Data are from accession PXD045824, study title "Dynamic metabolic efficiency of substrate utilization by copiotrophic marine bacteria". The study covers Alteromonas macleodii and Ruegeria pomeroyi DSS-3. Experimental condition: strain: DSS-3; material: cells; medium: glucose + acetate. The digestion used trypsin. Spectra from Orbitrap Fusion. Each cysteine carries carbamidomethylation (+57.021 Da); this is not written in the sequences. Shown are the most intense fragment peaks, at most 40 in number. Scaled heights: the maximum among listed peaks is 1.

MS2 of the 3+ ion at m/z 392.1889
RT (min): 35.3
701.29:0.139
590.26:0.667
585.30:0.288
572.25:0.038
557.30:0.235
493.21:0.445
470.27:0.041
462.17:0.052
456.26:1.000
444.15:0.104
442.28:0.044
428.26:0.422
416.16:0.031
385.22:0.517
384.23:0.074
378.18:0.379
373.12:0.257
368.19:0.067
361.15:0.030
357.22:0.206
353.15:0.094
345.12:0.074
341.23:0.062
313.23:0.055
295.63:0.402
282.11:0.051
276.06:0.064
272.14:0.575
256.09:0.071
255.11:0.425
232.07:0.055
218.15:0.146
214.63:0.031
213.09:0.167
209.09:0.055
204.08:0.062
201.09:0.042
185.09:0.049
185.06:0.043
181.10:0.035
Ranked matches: {"DRLAEPDCAK": "99%"}
Elemental formula: C47H79N15O18S
Calculated monoisotopic mass: 1173.5448 Da
Precursor error: +0.0 ppm
Matched intensity: 91%
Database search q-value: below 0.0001
Residues whose order the peaks leave open: D1-R2, A9-K10
Ions assigned:
218.15 y2
378.18 y3
493.21 y4
590.26 y5
295.63 y5++
272.14 b2
385.22 b3
456.26 b4
585.30 b5
361.15 y3-NH3
572.25 y5-H2O
701.29 y6-H2O
255.11 b2-NH3
368.19 b3-NH3
357.22 a3
428.26 a4
557.30 a5
185.09 PD-CO internal
201.09 AE internal
204.08 CA-CO internal
213.09 PD internal
232.07 CA internal
276.06 DC internal
341.23 RLA internal
373.12 PDC internal
444.15 PDCA internal
470.27 RLAE internal